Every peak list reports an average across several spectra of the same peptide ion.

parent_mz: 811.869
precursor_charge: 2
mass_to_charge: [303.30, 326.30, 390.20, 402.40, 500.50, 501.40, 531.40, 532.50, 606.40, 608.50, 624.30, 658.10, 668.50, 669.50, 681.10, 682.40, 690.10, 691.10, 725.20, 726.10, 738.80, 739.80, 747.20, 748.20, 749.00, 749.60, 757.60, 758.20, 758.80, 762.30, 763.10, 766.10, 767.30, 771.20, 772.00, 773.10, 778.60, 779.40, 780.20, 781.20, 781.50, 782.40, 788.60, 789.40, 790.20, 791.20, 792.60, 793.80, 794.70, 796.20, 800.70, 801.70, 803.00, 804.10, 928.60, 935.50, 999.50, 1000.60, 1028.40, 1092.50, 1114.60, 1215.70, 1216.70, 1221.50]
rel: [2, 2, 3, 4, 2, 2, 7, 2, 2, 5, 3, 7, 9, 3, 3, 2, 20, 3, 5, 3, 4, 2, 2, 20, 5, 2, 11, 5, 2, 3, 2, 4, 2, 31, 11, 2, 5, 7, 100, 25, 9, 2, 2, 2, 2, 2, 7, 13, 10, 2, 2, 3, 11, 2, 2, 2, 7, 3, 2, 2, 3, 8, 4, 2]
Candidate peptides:
#1 M[Oxidation]PYTDAM[Oxidation]IHEVQR (confidence 0.99)
Formula: C68H107N19O23S2
Matched intensity: 26%
Bonds covered: 10 of 12
Annotation:
* 303.30 = y(2)+
* 390.20 = b(3)-H2O+
* 402.40 = y(3)+
* 531.40 = y(4)+
* 532.50 = y(4)+ isotope
* 608.50 = y(10)++
* 624.30 = b(5)+
* 668.50 = y(5)+
* 669.50 = y(5)+ isotope
* 690.10 = y(11)++
* 781.50 = y(6)+
* 782.40 = y(6)+ isotope
* 803.00 = p-H2O++
* 928.60 = y(7)+
* 999.50 = y(8)+
* 1000.60 = y(8)+ isotope
* 1092.50 = b(9)+
* 1114.60 = y(9)+
* 1215.70 = y(10)+
* 1216.70 = y(10)+ isotope
* 1221.50 = b(10)+

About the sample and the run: Sampled organism(s): Rattus norvegicus. Precursors were fragmented using CID. The fragment scans are low resolution (about ±0.5 m/z).